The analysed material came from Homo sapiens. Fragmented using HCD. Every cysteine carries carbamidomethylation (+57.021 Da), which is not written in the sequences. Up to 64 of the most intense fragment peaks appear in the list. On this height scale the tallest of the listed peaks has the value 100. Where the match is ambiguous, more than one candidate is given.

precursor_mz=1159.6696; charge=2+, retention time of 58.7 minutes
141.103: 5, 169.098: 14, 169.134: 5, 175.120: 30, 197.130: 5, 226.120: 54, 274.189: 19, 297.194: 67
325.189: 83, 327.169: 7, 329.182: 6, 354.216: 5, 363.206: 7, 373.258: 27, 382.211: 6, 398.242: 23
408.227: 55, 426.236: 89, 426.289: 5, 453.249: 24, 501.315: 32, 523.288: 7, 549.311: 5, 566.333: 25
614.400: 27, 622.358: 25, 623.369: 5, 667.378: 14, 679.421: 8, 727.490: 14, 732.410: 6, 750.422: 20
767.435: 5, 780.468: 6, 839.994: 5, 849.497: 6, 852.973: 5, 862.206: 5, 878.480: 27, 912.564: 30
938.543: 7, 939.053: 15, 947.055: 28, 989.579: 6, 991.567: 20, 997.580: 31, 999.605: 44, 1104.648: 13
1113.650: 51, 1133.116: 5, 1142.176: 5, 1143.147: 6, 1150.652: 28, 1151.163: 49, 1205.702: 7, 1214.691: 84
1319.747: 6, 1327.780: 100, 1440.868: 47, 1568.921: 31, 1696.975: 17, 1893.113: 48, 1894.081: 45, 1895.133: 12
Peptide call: PAGVTPVQQILTNSGQLLQVVR
Match probability: 99%
Modifications: none | Intensity explained: 90% | Source protein: Transcription initiation factor IIA subunit 1 (GTF2A1, P52655) | Organism: Homo sapiens | Neutral mass: 2317.325 Da
Labelled peaks:
141.103: 5 a_2, 169.098: 14 b_2, 169.134: 5 int PV-28, 175.120: 30 y_1, 197.130: 5 int PV, 226.120: 54 b_3, 274.189: 19 y_2, 297.194: 67 a_4
325.189: 83 b_4, 327.169: 7 none, 329.182: 6 int LTN, 354.216: 5 none, 363.206: 7 none, 373.258: 27 y_3, 382.211: 6 none, 398.242: 23 a_5
408.227: 55 b_5-18, 426.236: 89 b_5, 426.289: 5 none, 453.249: 24 int PVQQ, 501.315: 32 y_4, 523.288: 7 b_6, 549.311: 5 none, 566.333: 25 int PVQQI
614.400: 27 y_5, 622.358: 25 b_7, 623.369: 5 none, 667.378: 14 none, 679.421: 8 int PVQQIL, 727.490: 14 y_6, 732.410: 6 b_8-18, 750.422: 20 b_8
767.435: 5 none, 780.468: 6 none, 839.994: 5 y_15-18(2+), 849.497: 6 none, 852.973: 5 none, 862.206: 5 none, 878.480: 27 b_9, 912.564: 30 y_8
938.543: 7 y_17-17(2+), 939.053: 15 y_17-17(2+)+i, 947.055: 28 y_17(2+), 989.579: 6 none, 991.567: 20 b_10, 997.580: 31 y_18(2+), 999.605: 44 y_9, 1104.648: 13 b_11
1113.650: 51 y_10, 1133.116: 5 none, 1142.176: 5 none, 1143.147: 6 none, 1150.652: 28 precursor-18(2+), 1151.163: 49 precursor-17(2+), 1205.702: 7 b_12, 1214.691: 84 y_11
1319.747: 6 b_13, 1327.780: 100 y_12, 1440.868: 47 y_13, 1568.921: 31 y_14, 1696.975: 17 y_15, 1893.113: 48 y_17, 1894.081: 45 none, 1895.133: 12 none